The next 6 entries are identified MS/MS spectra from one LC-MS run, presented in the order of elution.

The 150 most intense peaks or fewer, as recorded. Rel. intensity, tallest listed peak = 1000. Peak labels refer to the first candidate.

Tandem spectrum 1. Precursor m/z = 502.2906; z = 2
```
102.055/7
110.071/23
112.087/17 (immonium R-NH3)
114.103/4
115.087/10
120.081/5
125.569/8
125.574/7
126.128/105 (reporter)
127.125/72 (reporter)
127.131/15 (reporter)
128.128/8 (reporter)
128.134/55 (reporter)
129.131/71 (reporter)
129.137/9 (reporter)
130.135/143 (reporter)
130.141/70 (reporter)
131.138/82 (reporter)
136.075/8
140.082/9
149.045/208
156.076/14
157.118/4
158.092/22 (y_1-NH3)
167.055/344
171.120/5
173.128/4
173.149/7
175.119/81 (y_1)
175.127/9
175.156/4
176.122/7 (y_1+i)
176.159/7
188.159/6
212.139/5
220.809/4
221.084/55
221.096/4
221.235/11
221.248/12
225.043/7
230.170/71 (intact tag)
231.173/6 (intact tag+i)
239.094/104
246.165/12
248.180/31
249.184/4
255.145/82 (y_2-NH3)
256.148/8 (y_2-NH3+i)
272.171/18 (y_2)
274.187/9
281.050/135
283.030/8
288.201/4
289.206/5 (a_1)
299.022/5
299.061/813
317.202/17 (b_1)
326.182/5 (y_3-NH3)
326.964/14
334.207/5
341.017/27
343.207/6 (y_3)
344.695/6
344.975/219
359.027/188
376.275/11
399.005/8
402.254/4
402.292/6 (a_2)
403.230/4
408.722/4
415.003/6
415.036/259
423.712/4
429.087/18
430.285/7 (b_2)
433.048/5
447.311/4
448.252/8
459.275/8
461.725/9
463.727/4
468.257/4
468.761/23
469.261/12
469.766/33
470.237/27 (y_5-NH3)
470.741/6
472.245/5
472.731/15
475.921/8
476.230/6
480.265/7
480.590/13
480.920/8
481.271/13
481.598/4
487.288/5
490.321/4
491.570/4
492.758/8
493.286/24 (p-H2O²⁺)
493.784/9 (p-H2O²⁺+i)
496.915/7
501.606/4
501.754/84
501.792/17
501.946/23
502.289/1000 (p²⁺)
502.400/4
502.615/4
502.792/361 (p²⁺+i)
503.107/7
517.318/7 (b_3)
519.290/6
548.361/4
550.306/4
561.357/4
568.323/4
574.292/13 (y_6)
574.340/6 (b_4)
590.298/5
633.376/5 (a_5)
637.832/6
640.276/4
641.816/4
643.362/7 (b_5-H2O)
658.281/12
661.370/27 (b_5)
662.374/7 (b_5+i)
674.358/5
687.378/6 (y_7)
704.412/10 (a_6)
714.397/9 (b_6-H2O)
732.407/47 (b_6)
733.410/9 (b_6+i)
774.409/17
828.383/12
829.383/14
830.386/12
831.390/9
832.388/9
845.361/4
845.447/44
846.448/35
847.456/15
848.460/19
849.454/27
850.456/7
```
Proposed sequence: [TMT6plex]-SLSGSAPR
Confidence: 90%
Other contenders: n/a

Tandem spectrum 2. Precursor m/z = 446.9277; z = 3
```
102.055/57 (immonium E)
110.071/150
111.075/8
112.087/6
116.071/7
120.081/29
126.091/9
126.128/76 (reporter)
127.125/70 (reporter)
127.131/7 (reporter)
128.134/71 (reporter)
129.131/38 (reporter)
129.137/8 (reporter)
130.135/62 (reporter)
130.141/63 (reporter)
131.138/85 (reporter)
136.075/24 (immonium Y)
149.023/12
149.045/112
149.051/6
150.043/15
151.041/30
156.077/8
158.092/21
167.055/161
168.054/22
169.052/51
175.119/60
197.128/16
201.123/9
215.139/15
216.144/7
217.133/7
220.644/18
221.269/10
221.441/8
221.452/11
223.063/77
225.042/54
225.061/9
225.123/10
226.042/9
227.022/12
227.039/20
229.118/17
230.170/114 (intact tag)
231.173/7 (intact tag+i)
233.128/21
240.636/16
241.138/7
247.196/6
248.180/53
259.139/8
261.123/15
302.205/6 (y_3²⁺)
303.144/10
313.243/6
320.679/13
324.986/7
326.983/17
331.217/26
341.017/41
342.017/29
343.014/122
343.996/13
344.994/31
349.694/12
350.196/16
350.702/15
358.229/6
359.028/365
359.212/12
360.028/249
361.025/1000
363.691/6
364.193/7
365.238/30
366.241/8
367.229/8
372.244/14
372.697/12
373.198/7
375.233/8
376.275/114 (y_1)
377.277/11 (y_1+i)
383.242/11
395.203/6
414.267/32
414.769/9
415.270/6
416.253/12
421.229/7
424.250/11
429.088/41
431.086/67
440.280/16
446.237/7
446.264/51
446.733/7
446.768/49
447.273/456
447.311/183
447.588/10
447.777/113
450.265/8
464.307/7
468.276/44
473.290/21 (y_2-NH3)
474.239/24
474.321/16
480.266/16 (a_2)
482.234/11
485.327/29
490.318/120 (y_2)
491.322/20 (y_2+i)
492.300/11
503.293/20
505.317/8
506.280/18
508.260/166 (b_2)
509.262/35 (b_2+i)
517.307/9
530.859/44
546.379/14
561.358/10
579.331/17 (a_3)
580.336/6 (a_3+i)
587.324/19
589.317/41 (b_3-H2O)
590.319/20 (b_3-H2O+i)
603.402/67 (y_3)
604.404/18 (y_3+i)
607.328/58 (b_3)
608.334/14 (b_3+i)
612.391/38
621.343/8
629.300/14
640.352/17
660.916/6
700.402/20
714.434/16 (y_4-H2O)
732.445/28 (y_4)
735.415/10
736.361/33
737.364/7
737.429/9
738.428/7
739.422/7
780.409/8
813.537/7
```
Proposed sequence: [TMT6plex]-DYVELNK[TMT6plex]
Confidence: 98%
Other contenders: n/a

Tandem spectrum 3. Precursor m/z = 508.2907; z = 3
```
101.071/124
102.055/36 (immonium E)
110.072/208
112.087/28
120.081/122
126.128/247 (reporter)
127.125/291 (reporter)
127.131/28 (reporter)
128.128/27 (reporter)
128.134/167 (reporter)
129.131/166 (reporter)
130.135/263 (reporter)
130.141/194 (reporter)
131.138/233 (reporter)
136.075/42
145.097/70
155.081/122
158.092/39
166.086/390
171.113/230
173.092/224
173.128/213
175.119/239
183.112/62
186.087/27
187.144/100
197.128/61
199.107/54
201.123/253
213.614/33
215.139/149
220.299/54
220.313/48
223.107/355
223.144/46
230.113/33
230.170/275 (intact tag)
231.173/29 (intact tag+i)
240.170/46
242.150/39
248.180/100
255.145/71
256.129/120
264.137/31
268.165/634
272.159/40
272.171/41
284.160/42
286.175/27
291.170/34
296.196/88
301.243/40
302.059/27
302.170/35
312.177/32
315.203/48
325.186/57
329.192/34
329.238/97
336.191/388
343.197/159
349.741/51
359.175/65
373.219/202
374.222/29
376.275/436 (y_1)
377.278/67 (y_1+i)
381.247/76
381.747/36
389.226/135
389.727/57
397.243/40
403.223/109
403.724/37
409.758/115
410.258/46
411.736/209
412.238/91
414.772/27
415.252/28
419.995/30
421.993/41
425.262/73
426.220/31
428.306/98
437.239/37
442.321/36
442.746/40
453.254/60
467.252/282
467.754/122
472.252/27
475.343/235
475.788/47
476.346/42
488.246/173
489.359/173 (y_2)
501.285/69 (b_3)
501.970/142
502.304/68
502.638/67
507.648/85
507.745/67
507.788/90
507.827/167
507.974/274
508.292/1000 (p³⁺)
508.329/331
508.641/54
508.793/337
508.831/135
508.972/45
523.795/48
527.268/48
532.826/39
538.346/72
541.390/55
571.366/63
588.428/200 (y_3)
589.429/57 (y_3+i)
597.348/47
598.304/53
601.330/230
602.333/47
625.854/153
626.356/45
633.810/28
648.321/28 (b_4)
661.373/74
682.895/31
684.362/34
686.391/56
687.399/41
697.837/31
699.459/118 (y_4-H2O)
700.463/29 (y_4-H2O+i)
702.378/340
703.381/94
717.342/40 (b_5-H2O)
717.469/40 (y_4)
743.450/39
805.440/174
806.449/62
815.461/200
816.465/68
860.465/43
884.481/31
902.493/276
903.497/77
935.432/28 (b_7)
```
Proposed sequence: [TMT6plex]-DVGM[Oxidation]SAEVLK[TMT6plex]
Confidence: 90%
Other contenders: n/a

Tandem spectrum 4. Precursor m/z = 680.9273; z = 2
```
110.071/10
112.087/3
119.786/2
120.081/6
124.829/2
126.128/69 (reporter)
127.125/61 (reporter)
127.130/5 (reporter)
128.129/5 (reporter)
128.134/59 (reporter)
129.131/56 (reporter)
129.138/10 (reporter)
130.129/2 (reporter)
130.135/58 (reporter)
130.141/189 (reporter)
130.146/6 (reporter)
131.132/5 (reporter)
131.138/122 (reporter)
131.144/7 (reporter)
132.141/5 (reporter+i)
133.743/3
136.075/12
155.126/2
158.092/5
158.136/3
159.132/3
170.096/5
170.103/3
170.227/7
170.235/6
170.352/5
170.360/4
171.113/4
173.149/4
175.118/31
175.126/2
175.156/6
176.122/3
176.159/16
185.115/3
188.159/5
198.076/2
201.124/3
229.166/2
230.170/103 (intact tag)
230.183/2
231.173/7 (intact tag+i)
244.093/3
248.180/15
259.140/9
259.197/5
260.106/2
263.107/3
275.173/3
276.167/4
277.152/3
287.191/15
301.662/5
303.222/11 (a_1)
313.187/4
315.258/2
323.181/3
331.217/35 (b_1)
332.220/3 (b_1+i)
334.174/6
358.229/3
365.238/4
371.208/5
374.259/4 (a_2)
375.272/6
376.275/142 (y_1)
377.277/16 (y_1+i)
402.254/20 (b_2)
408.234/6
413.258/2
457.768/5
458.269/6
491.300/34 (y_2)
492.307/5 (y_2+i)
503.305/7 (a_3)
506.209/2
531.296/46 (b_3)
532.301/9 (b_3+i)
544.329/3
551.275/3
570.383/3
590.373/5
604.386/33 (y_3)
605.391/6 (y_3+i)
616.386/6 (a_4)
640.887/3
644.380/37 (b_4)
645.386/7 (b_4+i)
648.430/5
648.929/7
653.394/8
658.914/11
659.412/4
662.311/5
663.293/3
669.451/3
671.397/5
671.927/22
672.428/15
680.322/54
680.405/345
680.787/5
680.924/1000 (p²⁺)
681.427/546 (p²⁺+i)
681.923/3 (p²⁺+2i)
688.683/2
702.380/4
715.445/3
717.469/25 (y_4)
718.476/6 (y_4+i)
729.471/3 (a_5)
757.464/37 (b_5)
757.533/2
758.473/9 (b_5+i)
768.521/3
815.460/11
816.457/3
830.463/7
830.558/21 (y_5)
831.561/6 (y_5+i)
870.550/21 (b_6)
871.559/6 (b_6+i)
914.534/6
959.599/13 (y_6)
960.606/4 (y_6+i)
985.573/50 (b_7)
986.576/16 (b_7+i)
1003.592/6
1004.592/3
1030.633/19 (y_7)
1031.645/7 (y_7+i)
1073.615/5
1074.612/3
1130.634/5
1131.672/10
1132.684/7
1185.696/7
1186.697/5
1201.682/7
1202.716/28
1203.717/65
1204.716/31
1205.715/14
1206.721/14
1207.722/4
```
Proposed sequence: [TMT6plex]-TAELLIDK[TMT6plex]
Confidence: 99%
Other contenders: n/a

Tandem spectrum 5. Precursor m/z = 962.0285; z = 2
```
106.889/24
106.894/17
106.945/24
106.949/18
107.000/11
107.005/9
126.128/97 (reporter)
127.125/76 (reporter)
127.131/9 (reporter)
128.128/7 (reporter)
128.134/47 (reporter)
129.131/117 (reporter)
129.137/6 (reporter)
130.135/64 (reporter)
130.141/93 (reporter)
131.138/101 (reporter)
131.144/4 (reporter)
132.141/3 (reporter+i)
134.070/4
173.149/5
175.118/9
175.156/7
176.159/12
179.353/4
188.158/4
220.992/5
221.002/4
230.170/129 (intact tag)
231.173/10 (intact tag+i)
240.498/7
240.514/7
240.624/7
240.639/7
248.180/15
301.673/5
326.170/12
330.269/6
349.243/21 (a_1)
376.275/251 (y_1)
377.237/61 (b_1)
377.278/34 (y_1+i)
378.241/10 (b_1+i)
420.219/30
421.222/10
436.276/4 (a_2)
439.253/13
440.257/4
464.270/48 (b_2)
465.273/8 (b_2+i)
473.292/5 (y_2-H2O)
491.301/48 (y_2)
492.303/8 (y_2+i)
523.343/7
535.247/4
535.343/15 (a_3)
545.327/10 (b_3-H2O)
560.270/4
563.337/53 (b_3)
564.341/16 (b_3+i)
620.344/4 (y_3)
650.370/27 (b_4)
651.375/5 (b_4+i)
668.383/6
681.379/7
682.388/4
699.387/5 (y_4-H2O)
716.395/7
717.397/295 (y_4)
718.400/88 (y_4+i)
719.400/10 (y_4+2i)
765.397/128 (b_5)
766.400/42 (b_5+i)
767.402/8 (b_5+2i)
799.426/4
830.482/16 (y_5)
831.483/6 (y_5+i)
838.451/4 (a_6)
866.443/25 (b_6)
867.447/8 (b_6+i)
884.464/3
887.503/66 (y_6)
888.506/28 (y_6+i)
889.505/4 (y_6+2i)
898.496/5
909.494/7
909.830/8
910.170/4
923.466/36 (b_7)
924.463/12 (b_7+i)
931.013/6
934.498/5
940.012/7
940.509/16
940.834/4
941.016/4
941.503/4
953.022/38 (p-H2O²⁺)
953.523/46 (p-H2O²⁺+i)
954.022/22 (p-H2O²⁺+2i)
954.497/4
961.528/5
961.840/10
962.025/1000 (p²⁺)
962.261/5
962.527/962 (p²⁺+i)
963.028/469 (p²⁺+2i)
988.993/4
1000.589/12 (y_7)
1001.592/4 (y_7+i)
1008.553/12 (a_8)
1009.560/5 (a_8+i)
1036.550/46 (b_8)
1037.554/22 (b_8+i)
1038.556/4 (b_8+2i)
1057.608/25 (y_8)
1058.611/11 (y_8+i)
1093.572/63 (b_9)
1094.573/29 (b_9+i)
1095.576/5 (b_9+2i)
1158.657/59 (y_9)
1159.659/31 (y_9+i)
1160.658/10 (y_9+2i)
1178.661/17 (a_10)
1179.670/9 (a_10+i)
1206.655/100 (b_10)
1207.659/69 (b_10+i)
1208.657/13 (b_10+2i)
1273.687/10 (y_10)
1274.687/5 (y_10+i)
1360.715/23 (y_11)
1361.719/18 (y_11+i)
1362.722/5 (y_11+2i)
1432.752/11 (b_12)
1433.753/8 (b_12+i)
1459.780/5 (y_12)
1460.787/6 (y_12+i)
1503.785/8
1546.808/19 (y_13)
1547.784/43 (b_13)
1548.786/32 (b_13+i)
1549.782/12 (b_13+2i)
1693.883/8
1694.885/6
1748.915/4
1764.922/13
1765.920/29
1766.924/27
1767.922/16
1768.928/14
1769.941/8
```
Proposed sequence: [TMT6plex]-FSVSDTGIGIPEDK[TMT6plex]
Confidence: 99%
Other contenders: n/a

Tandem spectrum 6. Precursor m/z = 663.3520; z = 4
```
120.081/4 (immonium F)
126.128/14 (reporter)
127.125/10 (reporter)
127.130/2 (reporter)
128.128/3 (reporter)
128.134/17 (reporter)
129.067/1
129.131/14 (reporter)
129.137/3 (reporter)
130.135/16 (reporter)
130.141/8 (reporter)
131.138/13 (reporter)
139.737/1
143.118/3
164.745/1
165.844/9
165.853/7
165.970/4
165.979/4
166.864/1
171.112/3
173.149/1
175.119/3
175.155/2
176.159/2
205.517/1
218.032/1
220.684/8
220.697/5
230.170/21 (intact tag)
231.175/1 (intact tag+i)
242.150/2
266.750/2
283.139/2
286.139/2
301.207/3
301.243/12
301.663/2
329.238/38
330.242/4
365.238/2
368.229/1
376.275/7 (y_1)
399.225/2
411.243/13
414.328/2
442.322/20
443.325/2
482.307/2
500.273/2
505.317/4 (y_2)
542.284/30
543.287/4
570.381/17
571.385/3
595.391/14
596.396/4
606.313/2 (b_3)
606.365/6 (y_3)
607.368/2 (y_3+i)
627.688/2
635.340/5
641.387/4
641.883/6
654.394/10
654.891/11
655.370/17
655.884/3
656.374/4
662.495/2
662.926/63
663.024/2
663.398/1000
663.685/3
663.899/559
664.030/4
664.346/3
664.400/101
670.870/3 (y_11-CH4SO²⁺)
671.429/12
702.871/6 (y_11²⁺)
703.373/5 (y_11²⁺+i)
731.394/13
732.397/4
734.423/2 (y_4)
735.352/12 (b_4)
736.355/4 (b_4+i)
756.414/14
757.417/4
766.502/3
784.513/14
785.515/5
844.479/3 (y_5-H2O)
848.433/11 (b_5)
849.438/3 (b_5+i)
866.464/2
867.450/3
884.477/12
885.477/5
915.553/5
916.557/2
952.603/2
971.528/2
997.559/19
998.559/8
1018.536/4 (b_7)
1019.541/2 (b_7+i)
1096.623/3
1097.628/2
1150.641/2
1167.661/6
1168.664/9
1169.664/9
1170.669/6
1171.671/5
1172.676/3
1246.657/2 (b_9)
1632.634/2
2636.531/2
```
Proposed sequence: [TMT6plex]-FDNEIIGIDPGAGIM[Oxidation]QQTEK[TMT6plex]
Confidence: 90%
Other contenders: n/a

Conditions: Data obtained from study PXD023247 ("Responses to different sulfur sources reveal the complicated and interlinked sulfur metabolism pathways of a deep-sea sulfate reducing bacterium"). The biological material was derived from Oceanidesulfovibrio marinus. Sample details: run type: fraction series; strain: CS1; material: cells. The protease here was trypsin. Instrument = Q Exactive Plus; fragmentation = HCD.